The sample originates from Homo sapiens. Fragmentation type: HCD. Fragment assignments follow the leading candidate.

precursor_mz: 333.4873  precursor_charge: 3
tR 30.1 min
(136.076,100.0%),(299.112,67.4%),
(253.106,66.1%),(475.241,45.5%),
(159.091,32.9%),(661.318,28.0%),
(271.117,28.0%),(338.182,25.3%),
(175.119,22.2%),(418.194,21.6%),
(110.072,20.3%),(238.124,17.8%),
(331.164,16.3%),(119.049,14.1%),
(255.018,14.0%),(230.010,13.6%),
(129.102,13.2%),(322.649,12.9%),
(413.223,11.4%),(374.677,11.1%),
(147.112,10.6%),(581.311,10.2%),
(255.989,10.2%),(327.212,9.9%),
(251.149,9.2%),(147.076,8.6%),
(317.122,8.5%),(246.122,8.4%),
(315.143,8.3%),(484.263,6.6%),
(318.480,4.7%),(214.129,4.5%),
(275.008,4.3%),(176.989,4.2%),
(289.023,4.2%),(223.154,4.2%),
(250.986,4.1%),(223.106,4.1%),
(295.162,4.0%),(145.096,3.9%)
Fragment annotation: 136.08 imm Y | 475.24 y(3) | 159.09 imm W | 661.32 y(4) | 338.18 y(2) | 175.12 y(1) | 418.19 y(6) 2+ | 110.07 imm H | 238.12 y(3) 2+ | 331.16 y(4) 2+ | 322.65 y(4)-NH3 2+ | 374.68 y(5) 2+ | 223.11 a(2)
Suggested sequence: YSSWHYR (0.99)
Formula: C47H59N13O12; Intensity explained: 50%; Observed mass: 997.440 Da; Order not fixed by the main ion series: none